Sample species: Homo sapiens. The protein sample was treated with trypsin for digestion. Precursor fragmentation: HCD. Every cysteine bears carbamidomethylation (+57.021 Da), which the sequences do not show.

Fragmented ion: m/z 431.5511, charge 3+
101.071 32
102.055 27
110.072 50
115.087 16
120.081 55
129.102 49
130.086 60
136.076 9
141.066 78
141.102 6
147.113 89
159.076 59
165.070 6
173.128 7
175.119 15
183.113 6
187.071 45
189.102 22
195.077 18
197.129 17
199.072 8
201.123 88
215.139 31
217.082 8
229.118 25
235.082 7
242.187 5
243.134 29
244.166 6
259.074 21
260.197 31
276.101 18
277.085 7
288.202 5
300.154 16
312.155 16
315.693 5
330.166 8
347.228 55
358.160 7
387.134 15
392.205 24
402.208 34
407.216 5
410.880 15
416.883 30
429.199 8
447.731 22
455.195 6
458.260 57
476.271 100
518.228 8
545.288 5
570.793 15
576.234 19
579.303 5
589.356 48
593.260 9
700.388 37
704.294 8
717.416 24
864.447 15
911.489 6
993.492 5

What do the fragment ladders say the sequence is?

The precursor m/z of 431.5511 at charge 3+ translates to a neutral mass of 1291.631 Da.

y series, read from the C-terminus, beginning at water plus a proton (19.018):
y1 147.113: +128.095 = K
y2 260.197: +113.084 = L/I
y3 347.228: +87.031 = S
y4 476.271: +129.043 = E
y5 589.356: +113.085 = L/I
y6 717.416: +128.060 = Q
y7 864.447: +147.031 = M(+15.99)
y8 993.492: +129.045 = E
Mass difference, last y ion to MH+: 299.15 = a gap consistent with L/I + W

b ions in order from the N-terminus, measured from a proton (1.007):
b(n) 187.071: +186.064 = a gap consistent with W, or A + D, or E + G
b(n) 300.154: +113.083 = L/I
b(n) 429.199: +129.045 = E
b(n) 576.234: +147.035 = M(+15.99)
b(n) 704.294: +128.060 = Q

So far the sequence reads <gap 186.064>LEM[+15.9949]QLESLK, with masses in place of the unread parts. L is written for L/I.

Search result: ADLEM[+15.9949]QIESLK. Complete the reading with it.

186.064 Da is AD, whose residues add up to 186.064.
Whole peptide: calculated 1291.633 Da, measured 1291.631.

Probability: 99%
Ions assigned: Q immonium (101.071); E immonium (102.055); y1-H2O (129.102); y1-NH3 (130.086); y1 (147.113); a2 (159.076); int SL-CO (173.128); int SL-H2O (183.113); b2 (187.071); int ES-H2O (199.072); int SL (201.123); int LE-CO (215.139); int ES (217.082); int DL (229.118); y2-H2O (242.187); int LE (243.134); int EM[+15.9949]-H2O (259.074); y2 (260.197); int M[+15.9949]Q (276.101); int EM[+15.9949] (277.085); b3 (300.154); int IES-H2O (312.155); int IES (330.166); y3 (347.228); int DLE (358.160); b4 (429.199); y4-H2O (458.260); y4 (476.271); int LEM[+15.9949]Q (518.228); b5 (576.234); y5 (589.356); y6-NH3 (700.388); b6 (704.294); y6 (717.416); y7 (864.447); y8 (993.492)